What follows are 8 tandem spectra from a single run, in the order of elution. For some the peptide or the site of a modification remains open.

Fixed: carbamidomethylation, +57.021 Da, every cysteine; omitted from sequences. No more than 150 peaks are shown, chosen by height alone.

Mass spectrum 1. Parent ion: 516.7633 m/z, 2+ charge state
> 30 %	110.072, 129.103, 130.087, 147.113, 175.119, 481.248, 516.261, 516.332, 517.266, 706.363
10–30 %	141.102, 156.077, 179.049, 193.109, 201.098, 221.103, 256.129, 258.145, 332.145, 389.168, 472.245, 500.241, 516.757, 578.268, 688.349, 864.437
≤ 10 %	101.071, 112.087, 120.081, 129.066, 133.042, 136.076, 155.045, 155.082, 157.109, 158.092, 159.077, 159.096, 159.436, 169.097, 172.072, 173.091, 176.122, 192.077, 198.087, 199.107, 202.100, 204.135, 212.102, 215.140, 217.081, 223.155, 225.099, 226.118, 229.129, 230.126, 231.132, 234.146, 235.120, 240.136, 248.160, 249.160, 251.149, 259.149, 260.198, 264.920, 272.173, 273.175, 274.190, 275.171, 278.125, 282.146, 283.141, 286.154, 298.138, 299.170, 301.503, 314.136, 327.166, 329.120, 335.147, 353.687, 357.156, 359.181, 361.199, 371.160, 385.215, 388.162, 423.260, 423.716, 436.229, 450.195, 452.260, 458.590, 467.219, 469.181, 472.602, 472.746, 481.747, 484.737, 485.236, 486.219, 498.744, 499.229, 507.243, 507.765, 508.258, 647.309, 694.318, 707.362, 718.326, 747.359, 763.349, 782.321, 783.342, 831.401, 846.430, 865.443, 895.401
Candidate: APGTPHSHTK
Confidence: strong
Bonds covered: 8 of 9
Annotated peaks:
110.072	imm(H)
129.103	y1-H2O
130.087	y1-NH3
141.102	a2
147.113	y1
169.097	b2
226.118	b3
231.132	y2-NH3
248.160	y2
256.129	int(PGT)
299.170	a4
327.166	b4
353.687	y6 2+
385.215	y3
423.716	y8-H2O 2+
472.245	y4
481.248	y9 2+
481.747	y9 2+ M+1
507.765	precursor-H2O 2+
508.258	precursor-NH3 2+
688.349	y6-H2O
706.363	y6
707.362	y6 M+1
846.430	y8-H2O
864.437	y8
865.443	y8 M+1

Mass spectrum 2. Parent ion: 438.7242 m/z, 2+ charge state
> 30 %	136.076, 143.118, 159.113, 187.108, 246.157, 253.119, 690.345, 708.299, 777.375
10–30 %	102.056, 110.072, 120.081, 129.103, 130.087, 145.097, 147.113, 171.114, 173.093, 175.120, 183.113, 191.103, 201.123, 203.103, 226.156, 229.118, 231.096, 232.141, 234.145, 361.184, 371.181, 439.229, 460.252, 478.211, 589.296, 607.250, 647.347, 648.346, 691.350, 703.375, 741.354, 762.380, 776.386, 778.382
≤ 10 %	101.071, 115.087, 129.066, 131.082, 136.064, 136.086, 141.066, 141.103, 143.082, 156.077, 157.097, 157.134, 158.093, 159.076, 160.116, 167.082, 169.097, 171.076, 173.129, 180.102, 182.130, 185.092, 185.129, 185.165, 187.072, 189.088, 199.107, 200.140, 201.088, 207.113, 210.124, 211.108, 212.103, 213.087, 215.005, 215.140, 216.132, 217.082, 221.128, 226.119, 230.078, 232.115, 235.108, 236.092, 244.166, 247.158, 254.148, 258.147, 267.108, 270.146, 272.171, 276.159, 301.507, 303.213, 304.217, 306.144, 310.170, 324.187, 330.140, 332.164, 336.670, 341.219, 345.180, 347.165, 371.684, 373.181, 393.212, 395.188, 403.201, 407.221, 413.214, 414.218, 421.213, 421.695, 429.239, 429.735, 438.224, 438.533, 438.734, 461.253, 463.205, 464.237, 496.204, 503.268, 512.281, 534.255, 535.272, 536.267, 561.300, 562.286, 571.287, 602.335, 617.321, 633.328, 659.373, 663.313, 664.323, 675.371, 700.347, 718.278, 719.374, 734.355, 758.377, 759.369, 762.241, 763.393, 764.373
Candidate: VSTEVDAR
Confidence: very strong
Bonds covered: 7 of 7
Annotated peaks:
102.056	imm(E)
158.093	y1-NH3
159.113	a2
160.116	a2 M+1
169.097	b2-H2O
175.120	y1
187.108	b2
246.157	y2
247.158	y2 M+1
270.146	b3-H2O
336.670	y6-H2O 2+
361.184	y3
460.252	y4
461.253	y4 M+1
571.287	y5-H2O
589.296	y5
690.345	y6
691.350	y6 M+1
759.369	y7-H2O
777.375	y7
778.382	y7 M+1

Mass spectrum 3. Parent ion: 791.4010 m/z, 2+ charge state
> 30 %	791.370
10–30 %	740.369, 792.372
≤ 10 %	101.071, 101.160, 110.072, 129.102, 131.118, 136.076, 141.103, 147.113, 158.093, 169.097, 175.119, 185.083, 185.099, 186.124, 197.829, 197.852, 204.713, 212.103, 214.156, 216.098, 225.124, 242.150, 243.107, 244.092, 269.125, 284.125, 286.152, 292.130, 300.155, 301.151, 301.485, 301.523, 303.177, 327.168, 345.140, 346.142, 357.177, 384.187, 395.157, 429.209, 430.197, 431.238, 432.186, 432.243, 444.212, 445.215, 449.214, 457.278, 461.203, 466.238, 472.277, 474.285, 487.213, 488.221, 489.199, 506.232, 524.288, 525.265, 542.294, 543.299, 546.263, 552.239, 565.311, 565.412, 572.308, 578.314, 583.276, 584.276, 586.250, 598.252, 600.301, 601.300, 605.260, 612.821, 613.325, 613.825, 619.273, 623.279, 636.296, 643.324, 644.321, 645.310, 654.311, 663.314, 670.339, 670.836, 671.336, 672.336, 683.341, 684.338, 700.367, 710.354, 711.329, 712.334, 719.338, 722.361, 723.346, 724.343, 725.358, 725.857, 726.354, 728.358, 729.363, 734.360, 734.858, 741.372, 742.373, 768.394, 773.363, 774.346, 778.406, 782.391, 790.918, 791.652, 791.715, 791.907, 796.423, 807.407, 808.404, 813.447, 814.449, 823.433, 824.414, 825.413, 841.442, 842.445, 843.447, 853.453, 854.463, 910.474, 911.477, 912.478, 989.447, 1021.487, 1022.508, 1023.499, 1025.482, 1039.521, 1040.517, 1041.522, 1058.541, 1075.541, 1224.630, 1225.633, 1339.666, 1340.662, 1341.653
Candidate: IQDKEDIPPDQQR
Confidence: strong
Bonds covered: 8 of 12
Annotated peaks:
101.071	imm(Q)
158.093	y1-NH3
175.119	y1
214.156	a2
216.098	int(QD-CO)
225.124	b2-NH3
242.150	b2
244.092	int(QD)
286.152	y2-NH3
303.177	y2
357.177	b3
431.238	y3
432.243	y3 M+1
546.263	y4
711.329	b6-H2O
712.334	b6-H2O M+1
722.361	y6-H2O
723.346	y6-NH3
724.343	y6-NH3 M+1
725.857	y12-H2O 2+
726.354	y12-H2O 2+ M+1
740.369	y6
741.372	y6 M+1
742.373	y6 M+2
782.391	precursor-H2O 2+
824.414	b7-H2O
825.413	b7-H2O M+1
853.453	y7
854.463	y7 M+1

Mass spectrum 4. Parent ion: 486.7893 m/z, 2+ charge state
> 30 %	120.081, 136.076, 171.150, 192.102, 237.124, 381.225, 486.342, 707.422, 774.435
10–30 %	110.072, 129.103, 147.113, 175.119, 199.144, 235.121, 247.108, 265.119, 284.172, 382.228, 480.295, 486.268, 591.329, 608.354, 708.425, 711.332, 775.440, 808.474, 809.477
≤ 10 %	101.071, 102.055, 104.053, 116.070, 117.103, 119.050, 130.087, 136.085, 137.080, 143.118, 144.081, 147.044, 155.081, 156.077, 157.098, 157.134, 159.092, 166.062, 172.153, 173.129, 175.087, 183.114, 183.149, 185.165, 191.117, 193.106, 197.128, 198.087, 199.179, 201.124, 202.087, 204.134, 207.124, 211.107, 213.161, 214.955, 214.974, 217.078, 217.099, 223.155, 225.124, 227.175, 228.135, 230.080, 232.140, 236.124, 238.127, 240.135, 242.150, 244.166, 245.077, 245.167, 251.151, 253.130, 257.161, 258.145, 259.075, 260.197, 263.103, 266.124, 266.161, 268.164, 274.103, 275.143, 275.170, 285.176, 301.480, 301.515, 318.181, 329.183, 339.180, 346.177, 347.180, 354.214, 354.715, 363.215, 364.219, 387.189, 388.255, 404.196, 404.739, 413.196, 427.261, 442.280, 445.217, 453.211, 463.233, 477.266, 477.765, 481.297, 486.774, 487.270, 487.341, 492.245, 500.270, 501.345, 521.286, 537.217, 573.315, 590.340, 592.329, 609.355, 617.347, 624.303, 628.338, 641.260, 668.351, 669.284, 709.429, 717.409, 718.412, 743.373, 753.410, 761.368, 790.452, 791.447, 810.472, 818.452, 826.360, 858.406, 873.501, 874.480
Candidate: VVGSELIQK
Confidence: strong
Bonds covered: 7 of 8
Annotated peaks:
101.071	imm(Q)
102.055	imm(E)
129.103	y1-H2O
130.087	y1-NH3
147.113	y1
171.150	a2
172.153	a2 M+1
199.144	b2
257.161	y2-H2O
258.145	y2-NH3
275.170	y2
388.255	y3
501.345	y4
717.409	y6
718.412	y6 M+1
774.435	y7
775.440	y7 M+1
873.501	y8

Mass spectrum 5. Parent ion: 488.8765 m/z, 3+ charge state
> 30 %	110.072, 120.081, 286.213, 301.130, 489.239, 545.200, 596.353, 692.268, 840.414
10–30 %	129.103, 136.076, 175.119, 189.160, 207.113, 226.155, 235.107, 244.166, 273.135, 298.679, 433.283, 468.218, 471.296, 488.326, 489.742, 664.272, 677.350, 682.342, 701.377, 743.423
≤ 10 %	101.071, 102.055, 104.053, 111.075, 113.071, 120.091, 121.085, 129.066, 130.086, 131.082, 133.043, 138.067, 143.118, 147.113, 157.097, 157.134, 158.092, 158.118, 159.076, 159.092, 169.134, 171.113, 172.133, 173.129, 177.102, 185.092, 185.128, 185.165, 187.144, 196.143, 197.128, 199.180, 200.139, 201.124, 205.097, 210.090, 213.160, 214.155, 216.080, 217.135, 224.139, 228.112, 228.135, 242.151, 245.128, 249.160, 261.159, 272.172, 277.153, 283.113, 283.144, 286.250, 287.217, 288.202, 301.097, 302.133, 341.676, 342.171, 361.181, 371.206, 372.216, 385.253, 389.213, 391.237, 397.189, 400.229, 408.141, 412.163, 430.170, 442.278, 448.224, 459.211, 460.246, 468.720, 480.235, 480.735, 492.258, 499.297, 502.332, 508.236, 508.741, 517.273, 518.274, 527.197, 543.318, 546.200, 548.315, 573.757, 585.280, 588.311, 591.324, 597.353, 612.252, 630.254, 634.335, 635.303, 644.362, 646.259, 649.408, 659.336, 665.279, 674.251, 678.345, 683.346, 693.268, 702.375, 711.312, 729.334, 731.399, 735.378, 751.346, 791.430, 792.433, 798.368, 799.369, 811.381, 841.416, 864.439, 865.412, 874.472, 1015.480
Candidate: unknown

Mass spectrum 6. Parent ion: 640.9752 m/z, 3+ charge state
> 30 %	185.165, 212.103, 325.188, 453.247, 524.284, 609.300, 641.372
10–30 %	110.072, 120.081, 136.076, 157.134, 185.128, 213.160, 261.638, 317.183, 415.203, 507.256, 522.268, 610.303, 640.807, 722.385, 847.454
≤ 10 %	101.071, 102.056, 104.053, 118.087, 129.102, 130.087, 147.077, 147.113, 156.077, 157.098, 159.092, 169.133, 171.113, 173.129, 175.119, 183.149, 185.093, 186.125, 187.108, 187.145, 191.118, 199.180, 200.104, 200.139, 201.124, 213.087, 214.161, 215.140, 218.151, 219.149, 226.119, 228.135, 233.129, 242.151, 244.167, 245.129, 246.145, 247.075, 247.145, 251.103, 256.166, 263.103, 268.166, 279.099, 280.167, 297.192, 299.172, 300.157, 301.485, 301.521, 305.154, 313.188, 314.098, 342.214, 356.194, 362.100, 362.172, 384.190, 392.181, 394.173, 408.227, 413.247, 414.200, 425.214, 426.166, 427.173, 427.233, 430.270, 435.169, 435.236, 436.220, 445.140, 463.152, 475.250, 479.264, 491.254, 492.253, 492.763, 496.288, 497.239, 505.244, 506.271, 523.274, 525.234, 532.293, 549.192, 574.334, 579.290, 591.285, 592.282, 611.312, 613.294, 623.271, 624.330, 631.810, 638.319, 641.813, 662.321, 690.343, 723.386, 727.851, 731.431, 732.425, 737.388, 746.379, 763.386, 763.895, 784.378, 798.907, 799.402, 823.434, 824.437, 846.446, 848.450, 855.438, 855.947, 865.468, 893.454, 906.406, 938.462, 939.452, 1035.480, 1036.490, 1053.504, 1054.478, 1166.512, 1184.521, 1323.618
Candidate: VLYDFVMDDTISPYSR
Confidence: very strong
Bonds covered: 11 of 15
Annotated peaks:
104.053	imm(M)
120.081	imm(F)
136.076	imm(Y)
175.119	y1
185.165	a2
213.160	b2
261.638	y4 2+
305.154	y5 2+
362.100	int(MDD)
362.172	int(DFV)
392.181	int(LYD)
425.214	y3
426.166	int(YDF)
427.173	int(YDF) M+1
463.152	int(MDDT)
491.254	b4
505.244	y4-NH3
522.268	y4
523.274	y4 M+1
525.234	int(YDFV)
591.285	y5-H2O
609.300	y5
610.303	y5 M+1
611.312	y5 M+2
638.319	b5
722.385	y6
723.386	y6 M+1
737.388	b6
823.434	y7
824.437	y7 M+1
938.462	y8
1035.480	y9-H2O
1036.490	y9-H2O M+1
1166.512	y10-H2O
1184.521	y10

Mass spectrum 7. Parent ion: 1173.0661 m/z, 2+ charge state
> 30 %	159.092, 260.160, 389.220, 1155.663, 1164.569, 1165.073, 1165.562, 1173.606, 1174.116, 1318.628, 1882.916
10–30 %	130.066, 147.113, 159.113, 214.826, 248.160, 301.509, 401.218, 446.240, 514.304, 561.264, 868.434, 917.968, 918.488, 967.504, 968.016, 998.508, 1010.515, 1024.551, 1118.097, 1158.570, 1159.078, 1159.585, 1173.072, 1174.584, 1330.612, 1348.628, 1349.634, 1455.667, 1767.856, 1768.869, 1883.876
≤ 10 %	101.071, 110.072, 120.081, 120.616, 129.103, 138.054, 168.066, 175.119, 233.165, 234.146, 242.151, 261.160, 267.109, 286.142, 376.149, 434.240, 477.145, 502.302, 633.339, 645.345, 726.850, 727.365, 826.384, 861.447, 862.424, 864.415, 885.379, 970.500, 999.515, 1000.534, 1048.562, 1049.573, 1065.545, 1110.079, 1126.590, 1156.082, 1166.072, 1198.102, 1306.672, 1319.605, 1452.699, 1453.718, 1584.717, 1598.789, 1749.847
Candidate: LFQLMVEHTPDEENIDWTK
Confidence: moderate
Annotated peaks:
101.071	imm(Q)
110.072	imm(H)
120.081	imm(F)
129.103	y1-H2O
147.113	y1
159.092	imm(W)
233.165	a2
248.160	y2
261.160	b2
389.220	b3
434.240	y3
502.302	b4
633.339	b5
861.447	b7
998.508	b8
999.515	b8 M+1

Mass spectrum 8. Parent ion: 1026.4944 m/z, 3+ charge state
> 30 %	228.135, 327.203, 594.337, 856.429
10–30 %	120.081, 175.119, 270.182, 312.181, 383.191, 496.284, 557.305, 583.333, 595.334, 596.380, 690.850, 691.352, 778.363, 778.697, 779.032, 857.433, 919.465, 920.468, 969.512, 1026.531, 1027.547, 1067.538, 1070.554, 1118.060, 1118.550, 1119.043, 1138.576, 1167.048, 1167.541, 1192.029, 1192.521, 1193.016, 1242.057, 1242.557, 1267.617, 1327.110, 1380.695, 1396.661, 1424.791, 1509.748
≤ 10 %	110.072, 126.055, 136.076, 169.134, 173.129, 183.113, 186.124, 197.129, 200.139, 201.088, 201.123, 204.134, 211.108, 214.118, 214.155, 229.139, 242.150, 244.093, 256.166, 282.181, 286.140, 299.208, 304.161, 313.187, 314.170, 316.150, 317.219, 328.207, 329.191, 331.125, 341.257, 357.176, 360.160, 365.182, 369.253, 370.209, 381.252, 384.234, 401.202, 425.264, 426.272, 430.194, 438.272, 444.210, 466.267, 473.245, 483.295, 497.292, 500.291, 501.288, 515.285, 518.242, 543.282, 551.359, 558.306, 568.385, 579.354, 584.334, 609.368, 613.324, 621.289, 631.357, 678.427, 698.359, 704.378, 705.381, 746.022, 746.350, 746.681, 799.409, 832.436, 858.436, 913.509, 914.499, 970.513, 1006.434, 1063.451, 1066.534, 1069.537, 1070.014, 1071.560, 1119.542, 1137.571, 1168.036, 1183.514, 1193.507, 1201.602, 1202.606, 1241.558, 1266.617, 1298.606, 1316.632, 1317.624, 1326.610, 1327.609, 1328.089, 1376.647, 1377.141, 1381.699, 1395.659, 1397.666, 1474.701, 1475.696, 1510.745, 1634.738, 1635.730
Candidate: LNVVGLVGSIDNDFCGTDMTIGTDSALHR
Confidence: very strong
Bonds covered: 20 of 28
Annotated peaks:
110.072	imm(H)
120.081	imm(F)
173.129	int(SI-CO)
175.119	y1
183.113	int(SI-H2O)
186.124	int(NV-CO)
200.139	a2
201.123	int(SI)
211.108	b2-NH3
214.118	int(NV)
228.135	b2
229.139	b2 M+1
256.166	int(VVG)
270.182	int(VGL)
299.208	a3
312.181	y2
313.187	int(NVV)
316.150	int(SID)
327.203	b3
328.207	b3 M+1
369.253	int(VVGL)
370.209	int(NVVG)
425.264	y3
426.272	b4
430.194	int(SIDN)
466.267	b5-NH3
483.295	b5
568.385	a6
579.354	b6-NH3
583.333	y5
584.334	y5 M+1
596.380	b6
678.427	b7-NH3
698.359	y6
799.409	y7
856.429	y8
857.433	y8 M+1
858.436	y8 M+2
969.512	y9
970.513	y9 M+1
1063.451	y19 2+
1070.554	y10
1071.560	y10 M+1
1183.514	y22-NH3 2+
1192.029	y22 2+
1192.521	y22 2+ M+1
1193.016	y22 2+ M+2
1201.602	y11
1202.606	y11 M+1
1241.558	y23 2+
1242.057	y23 2+ M+1
1242.557	y23 2+ M+2
1316.632	y12
1317.624	y12 M+1
1326.610	y25 2+
1327.110	y25 2+ M+1
1327.609	y25 2+ M+2
1474.701	y14
1475.696	y14 M+1
1634.738	y15
1635.730	y15 M+1

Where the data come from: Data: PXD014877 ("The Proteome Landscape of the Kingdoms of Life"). Sample details: organism: Gallus gallus; fraction: high-pH fraction 7. Digest: trypsin. The spectra come from Q Exactive, and fragmentation was by HCD.